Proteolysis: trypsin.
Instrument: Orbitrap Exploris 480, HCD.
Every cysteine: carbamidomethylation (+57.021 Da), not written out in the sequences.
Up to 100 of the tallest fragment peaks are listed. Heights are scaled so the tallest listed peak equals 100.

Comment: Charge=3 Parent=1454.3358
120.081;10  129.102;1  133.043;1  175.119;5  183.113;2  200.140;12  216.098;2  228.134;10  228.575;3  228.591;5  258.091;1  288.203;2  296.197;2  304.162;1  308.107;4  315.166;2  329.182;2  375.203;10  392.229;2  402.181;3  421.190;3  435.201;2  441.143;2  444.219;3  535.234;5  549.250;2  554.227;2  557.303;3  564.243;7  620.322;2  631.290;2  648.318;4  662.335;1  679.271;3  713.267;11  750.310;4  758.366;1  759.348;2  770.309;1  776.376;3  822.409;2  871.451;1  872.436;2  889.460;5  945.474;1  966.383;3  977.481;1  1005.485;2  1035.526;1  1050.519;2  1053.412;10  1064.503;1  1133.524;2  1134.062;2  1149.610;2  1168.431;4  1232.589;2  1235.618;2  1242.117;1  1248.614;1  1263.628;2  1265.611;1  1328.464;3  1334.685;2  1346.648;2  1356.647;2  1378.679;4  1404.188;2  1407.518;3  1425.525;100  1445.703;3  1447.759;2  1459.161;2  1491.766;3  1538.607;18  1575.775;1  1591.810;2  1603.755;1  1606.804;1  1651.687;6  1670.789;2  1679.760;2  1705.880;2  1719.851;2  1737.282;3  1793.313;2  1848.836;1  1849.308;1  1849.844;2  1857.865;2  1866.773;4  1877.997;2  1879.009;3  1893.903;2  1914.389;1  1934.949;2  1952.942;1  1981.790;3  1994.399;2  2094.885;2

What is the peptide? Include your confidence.
NLFCLQLDEVNVGAHEISNILDSQLLPCDSSEADEMER (confidence 99%)

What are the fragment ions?
y12 at 1425.525, y13 at 1538.607, a2 at 200.140, y12^2 at 713.267, b3 at 375.203, y9 at 1053.412, imm F at 120.081, b2 at 228.134, y4 at 564.243, y14 at 1651.687, b4 at 535.234, y1 at 175.119, b7 at 889.460, y6 at 750.310, y16 at 1866.773, y10 at 1168.431, b5 at 648.318, int. FC at 308.107, y8 at 966.383, int. CLQ at 402.181, b6 at 776.376, y17 at 1981.790, b12 at 1445.703, int. LFC at 421.190, y5 at 679.271, y11 at 1328.464, y12-H2O at 1407.518, b10 at 1232.589, b20^2 at 1134.062, b6-NH3 at 759.348, y3 at 435.201, b7-NH3 at 872.436, int. FCLQ at 549.250, int. SQ at 216.098, b11 at 1346.648, b9 at 1133.524, int. SQL at 329.182, b17-H2O at 1934.949, a5 at 620.322, y18 at 2094.885, b5-NH3 at 631.290, y32^2 at 1793.313, int. ISN at 315.166, b7-H2O at 871.451, imm C(cam) at 133.043, int. PC at 258.091, b6-H2O at 758.366, b17 at 1952.942, y2 at 304.162, y33-NH3^2 at 1848.836

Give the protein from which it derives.
Syntaxin-binding protein 4 (STXBP4, Q6ZWJ1), residues 262 to 299.

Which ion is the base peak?
What appears at m/z 1425.525 is y12, namely the last 12 residues (PCDSSEADEMER), charge 1+.

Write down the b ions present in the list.
b2, b3, b4, b5, b6, b7, b9, b10, b11, b12, b17 and b20.

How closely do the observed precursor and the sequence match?
Expected m/z 1454.3384; deviation -1.8 ppm.